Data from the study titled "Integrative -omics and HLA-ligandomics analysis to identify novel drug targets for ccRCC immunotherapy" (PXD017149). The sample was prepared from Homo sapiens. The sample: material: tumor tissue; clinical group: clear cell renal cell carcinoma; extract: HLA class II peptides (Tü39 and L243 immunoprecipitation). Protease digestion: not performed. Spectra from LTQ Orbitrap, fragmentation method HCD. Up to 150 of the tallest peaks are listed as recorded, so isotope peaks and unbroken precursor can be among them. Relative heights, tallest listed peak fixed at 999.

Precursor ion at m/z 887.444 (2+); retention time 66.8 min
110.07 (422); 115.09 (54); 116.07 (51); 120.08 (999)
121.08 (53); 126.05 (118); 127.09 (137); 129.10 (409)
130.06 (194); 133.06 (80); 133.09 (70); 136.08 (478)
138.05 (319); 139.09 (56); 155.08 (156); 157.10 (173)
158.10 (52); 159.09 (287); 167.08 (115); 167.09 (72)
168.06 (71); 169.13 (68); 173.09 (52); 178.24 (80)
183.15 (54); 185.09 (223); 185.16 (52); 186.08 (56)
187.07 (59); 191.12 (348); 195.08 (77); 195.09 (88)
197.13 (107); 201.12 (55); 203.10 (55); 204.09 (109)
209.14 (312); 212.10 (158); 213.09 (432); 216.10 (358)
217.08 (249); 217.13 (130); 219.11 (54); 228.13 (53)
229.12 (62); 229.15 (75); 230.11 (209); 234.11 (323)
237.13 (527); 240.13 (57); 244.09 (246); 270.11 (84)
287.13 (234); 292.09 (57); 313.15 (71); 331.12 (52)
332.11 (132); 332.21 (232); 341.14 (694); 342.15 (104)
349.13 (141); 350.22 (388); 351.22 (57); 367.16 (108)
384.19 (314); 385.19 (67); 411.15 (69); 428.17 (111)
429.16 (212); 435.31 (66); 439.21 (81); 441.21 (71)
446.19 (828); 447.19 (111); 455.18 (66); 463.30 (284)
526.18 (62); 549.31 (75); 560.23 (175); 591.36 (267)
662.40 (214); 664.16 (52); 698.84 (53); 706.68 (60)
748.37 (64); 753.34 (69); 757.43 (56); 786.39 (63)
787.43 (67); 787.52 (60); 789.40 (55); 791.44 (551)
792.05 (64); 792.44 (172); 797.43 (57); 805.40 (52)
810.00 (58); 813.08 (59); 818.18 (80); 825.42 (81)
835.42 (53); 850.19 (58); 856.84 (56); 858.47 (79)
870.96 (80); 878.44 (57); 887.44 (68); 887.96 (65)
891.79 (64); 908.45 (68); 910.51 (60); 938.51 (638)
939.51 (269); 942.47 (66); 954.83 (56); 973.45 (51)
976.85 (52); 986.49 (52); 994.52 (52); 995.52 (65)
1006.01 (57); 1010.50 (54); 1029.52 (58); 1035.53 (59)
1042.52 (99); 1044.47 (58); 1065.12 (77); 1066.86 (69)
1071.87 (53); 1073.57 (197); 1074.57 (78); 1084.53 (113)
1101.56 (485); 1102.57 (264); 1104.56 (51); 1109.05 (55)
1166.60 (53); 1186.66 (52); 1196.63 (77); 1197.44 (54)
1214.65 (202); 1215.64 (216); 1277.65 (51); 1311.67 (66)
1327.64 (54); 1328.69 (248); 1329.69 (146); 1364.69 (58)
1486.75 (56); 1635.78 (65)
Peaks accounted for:
* 234.11 = y2
* 349.13 = y3
* 446.19 = y4
* 560.23 = y5
* 237.13 = b2
* 350.22 = b3
* 463.30 = b4
* 591.36 = b5
* 662.40 = b6
* 791.44 = b7
* 938.51 = b8
* 1101.56 = b9
* 1214.65 = b10
* 1328.69 = b11
* 216.10 = y2-H2O
* 217.08 = y2-NH3
* 331.12 = y3-H2O
* 332.11 = y3-NH3
* 428.17 = y4-H2O
* 429.16 = y4-NH3
* 332.21 = b3-H2O
* 1311.67 = b11-NH3
* 209.14 = a2
* 435.31 = a4
* 910.51 = a8
* 1073.57 = a9
* 1186.66 = a10
* 878.44 = precursor-H2O++
* 887.44 = precursor++
* 185.09 = int. PD-CO
* 212.10 = int. NP
* 213.09 = int. PD
* 228.13 = int. LN
* 244.09 = int. DQ
* 341.14 = int. PDQ
* 455.18 = int. NPDQ
* 110.07 = immonium H
* 120.08 = immonium F
* 136.08 = immonium Y
* 121.08 = immonium F 13C
* 342.15 = int. PDQ 13C
* 351.22 = b3 13C
* 447.19 = y4 13C
* 792.44 = b7 13C
* 939.51 = b8 13C
* 1074.57 = a9 13C
* 1102.57 = b9 13C
* 1215.64 = b10 13C
* 1329.69 = b11 13C
Proposed peptide: HVIIQAEFYLNPDQS 99%
Theoretical neutral mass: 1772.8733 Da | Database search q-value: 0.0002 | Protein's organism: Homo sapiens | Order not shown by the fragments: H1-V2, Q14-S15